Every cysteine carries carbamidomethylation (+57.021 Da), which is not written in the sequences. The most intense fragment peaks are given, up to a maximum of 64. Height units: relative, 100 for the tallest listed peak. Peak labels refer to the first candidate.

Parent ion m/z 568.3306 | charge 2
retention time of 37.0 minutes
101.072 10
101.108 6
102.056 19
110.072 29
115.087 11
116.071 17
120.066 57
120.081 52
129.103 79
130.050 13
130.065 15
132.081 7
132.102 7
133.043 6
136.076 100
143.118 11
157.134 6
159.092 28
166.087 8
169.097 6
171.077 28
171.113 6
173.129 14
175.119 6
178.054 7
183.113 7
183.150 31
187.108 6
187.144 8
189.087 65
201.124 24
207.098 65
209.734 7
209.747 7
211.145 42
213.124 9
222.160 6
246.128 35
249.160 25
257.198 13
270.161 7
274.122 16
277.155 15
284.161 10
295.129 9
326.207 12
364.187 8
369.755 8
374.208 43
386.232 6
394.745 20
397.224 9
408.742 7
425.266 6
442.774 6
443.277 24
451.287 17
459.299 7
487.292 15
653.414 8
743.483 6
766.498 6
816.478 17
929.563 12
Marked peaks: 120.066 y1 +T, 207.098 y2 +S, 257.198 b2 +KK, 443.277 b3 +W, 653.414 b5 +PL, 816.478 b6 +Y, 408.742 b6++, 929.563 b7 +L, 102.056 y1-H2O, 189.087 y2-H2O, 425.266 b3-H2O, 101.108 a1, 364.187 int. YLS, 374.208 int. PLY, 397.224 int. WPL, 487.292 int. PLYL, 136.076 imm(Y), 159.092 imm(W)
Top hit: KKWPLYLST [0.99]
Modifications: none
Theoretical neutral mass: 1134.6437 Da
Explained intensity: 42%
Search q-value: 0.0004
Observed mass: 1134.647 Da
Residues whose order the peaks leave open: P4-L5

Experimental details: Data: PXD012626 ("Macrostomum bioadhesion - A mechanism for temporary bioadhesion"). The specimen is from Macrostomum lignano. The proteins underwent Lys-N digestion. MS/MS on Q Exactive, fragmentation by HCD.